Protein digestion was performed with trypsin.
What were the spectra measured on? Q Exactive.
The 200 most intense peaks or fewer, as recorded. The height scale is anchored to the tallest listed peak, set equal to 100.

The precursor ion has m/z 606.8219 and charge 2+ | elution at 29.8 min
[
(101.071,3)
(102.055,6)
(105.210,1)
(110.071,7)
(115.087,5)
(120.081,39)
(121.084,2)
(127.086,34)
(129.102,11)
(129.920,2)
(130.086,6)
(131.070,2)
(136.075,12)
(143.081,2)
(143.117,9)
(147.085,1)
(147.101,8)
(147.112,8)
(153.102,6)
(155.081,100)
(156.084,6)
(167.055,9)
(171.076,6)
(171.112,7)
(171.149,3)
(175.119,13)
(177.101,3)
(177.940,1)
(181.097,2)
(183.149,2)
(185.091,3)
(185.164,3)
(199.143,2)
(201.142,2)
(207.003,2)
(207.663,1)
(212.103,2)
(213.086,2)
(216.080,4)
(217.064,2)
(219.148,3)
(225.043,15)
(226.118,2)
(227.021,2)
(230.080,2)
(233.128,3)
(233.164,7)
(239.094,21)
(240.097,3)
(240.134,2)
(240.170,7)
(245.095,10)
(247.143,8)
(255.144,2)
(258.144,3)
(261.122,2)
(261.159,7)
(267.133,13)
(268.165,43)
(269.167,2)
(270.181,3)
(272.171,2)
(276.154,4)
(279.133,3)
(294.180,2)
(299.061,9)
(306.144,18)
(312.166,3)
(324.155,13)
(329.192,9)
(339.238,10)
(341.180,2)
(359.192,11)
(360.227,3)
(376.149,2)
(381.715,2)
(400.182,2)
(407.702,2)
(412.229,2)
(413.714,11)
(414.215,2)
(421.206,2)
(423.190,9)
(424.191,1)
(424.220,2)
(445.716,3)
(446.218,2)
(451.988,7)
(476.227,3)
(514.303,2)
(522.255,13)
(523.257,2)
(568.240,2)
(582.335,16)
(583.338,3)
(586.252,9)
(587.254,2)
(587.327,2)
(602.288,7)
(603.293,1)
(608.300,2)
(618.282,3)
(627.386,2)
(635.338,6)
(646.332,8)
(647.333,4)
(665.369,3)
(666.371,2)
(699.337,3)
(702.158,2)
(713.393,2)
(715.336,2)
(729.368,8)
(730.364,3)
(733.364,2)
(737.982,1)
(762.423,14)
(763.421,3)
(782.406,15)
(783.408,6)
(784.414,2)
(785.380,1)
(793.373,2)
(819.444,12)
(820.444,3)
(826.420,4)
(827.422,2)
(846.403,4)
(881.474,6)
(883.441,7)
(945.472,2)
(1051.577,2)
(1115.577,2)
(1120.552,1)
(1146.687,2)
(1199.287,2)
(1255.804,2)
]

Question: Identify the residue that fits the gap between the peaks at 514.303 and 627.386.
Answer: The gap amounts to 113.083; the matching residue is leucine or isoleucine (L/I) at residue mass 113.084.

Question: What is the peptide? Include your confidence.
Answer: PGLVFLYM[+15.9949]EK, probability 0.99

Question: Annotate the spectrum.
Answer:
102.055  imm. E
120.081  imm. F
121.084  imm. F iso1
127.086  a2
129.102  y1-H2O
130.086  y1-NH3
136.075  imm. Y
147.112  y1
155.081  b2
156.084  b2 iso1
240.170  a3
258.144  y2-H2O
268.165  b3
269.167  b3 iso1
270.181  internal-GLV
276.154  y2
359.192  y3-CH4SO
360.227  internal-LVF
423.190  y3
424.191  internal-LYM[+15.9949]
424.220  internal-FLY
514.303  b5
522.255  y4-CH4SO
523.257  y4-CH4SO iso1
568.240  y4-H2O
586.252  y4
587.254  y4 iso1
627.386  b6
635.338  y5-CH4SO
699.337  y5
782.406  y6-CH4SO
783.408  y6-CH4SO iso1
784.414  y6-CH4SO iso2
846.403  y6
881.474  y7-CH4SO
945.472  y7
1051.577  y9-CH4SO
1115.577  y9

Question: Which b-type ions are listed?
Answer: b2, b3, b5 and b6.

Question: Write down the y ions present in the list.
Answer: y1, y2, y3, y4, y5, y6, y7 and y9.